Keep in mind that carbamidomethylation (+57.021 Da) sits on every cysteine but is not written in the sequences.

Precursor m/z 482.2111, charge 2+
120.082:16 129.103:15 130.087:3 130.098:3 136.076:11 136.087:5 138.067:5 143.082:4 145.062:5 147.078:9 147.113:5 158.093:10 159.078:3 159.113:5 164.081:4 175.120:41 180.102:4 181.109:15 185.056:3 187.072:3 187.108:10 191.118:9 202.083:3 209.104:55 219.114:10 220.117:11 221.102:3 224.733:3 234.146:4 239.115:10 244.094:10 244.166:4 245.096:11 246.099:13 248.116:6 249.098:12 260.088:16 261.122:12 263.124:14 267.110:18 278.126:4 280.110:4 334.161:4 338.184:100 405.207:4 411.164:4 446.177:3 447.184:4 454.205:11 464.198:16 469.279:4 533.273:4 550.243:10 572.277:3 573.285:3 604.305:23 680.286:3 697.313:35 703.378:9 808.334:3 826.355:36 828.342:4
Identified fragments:
m/z 175.12: y1
m/z 550.24: y4
m/z 697.31: y5
m/z 826.36: y6
m/z 267.11: b2
m/z 158.09: y1-NH3
m/z 680.29: y5-NH3
m/z 249.10: b2-H2O
m/z 239.12: a2
m/z 120.08: imm. F
Candidates:
1. HEFSCQR: confident
Formula: C39H58N14O13S
Theoretical neutral mass: 962.4028 Da
Share of listed intensity explained: 28%
Cleavages seen: 4 of 6
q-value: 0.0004
Measured neutral mass: 962.408 Da
Order not fixed by the main ion series: S4-Q6

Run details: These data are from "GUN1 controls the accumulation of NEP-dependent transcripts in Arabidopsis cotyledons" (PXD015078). The biological source of the sample is Arabidopsis thaliana. Sample details: strain: Col-0; genotype: wild type; material: seedlings (cotyledons); treatment: lincomycin; time: 6 days after sowing; extract: soluble protein fraction. Cleavage enzyme: trypsin. Mass spectrometer: Q Exactive.